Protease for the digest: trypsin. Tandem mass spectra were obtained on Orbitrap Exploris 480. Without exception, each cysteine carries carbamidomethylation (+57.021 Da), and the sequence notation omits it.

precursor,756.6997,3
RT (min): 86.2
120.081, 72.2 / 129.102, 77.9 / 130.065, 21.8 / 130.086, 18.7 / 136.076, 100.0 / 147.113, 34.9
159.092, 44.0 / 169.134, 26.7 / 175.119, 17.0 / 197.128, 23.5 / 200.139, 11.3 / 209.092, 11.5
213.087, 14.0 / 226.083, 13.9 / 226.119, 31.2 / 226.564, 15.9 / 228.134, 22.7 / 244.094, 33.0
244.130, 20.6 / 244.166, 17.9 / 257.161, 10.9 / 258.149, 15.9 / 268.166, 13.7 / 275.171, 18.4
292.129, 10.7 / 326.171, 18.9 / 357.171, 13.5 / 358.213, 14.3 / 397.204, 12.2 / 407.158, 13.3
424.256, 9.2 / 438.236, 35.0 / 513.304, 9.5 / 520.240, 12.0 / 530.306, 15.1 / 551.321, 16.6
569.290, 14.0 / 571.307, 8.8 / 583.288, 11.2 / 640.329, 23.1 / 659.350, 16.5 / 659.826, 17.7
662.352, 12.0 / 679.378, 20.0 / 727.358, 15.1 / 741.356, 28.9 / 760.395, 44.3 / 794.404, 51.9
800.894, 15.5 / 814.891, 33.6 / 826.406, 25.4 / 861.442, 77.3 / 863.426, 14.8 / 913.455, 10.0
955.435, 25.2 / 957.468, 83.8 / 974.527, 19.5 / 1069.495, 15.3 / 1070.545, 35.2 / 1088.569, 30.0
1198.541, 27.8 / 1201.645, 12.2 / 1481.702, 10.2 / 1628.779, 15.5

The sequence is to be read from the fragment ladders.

A neutral mass of 2267.077 Da follows from the precursor at m/z 756.6997 with charge 3+.

In the y series, reading runs from the C-terminus and begins at water plus a proton (19.018):
y1 147.113: +128.095 = K
y2 275.171: +128.058 = Q
y3 438.236: +163.065 = Y
y4 551.321: +113.085 = L/I
y5 679.378: +128.057 = Q
y6 794.404: +115.026 = D
y7 957.468: +163.064 = Y
y8 1070.545: +113.077 = L/I
The gap from the last y ion to the whole peptide (MH+) is 1197.54, which corresponds to a gap (residues unknown)

b-ion ladder, read starting at the N-terminus, from a single proton (1.007):
b2 244.130: +243.123 = perhaps D + K, or R + S (order unknown)
b(n) 569.290: +325.160 = a gap (residues unknown)
b(n) 640.329: +71.039 = A
b(n) 826.406: +186.077 = W
b(n) 955.435: +129.029 = E
b(n) 1069.495: +114.060 = N
b(n) 1198.541: +129.046 = E

Together the steps give [243.123 Da][325.160 Da]AWENELYDQLYQK, with each open stretch written as its mass. Each L may be isoleucine.

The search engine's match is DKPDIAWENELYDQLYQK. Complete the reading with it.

243.123: DK, 243.122 by calculation
325.160: PDI, 325.164 by calculation
The peptide's calculated mass is 2267.075 Da.

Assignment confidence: very high, 99%
Peak annotations: 129.10 y1-H2O; 130.09 y1-NH3; 136.08 immonium Y; 147.11 y1; 159.09 immonium W; 213.09 int PD; 226.08 int EN-H2O; 226.12 b2-H2O; 244.09 int EN; 244.13 b2; 257.16 y2-H2O; 258.15 y2-NH3; 275.17 y2; 292.13 int YQ; 326.17 int PDI; 407.16 int YDQ; 438.24 y3; 520.24 int NELY; 551.32 y4; 569.29 b5; 583.29 int PDIAW; 640.33 b6; 662.35 y5-NH3; 679.38 y5; 794.40 y6; 814.89 y12^2; 826.41 b7; 955.44 b8; 957.47 y7; 1069.50 b9; 1070.55 y8; 1198.54 b10; 1628.78 y12